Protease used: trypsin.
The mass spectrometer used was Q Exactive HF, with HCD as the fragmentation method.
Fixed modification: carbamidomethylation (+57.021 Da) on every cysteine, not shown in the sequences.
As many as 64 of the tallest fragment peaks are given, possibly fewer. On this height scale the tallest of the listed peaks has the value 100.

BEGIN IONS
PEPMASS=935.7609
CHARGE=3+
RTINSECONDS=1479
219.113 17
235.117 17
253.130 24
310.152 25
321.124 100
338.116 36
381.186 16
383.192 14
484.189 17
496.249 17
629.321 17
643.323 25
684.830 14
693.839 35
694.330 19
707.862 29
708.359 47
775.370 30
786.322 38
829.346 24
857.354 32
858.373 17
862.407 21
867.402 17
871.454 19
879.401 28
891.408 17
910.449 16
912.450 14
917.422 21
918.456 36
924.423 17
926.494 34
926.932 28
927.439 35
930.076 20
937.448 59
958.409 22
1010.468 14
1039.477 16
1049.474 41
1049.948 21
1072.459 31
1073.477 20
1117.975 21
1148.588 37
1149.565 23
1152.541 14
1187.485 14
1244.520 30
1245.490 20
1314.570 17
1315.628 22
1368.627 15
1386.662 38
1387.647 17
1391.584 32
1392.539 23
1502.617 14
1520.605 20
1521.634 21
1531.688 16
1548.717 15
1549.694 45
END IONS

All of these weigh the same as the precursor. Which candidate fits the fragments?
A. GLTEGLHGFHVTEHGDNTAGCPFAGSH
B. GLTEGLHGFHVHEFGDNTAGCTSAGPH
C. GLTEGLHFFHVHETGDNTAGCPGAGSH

Answer: B
Series b and y, matched ions: 6 for A, 21 for B and 2 for C.

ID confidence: 0.99
Assigned peaks: {"235.117": "y2-H2O", "253.130": "y2", "310.152": "y3", "381.186": "y4", "383.192": "b8^2+", "643.323": "b12^2+", "708.359": "b7", "786.322": "y8", "829.346": "y16^2+", "857.354": "y9", "867.402": "b16^2+", "912.450": "b9", "924.423": "b17^2+", "930.076": "p-NH3^3+", "958.409": "y10", "1010.468": "b19^2+", "1072.459": "y11", "1117.975": "y21^2+", "1148.588": "b11", "1187.485": "y12", "1244.520": "y13", "1391.584": "y14", "1502.617": "y15-H2O", "1520.605": "y15"}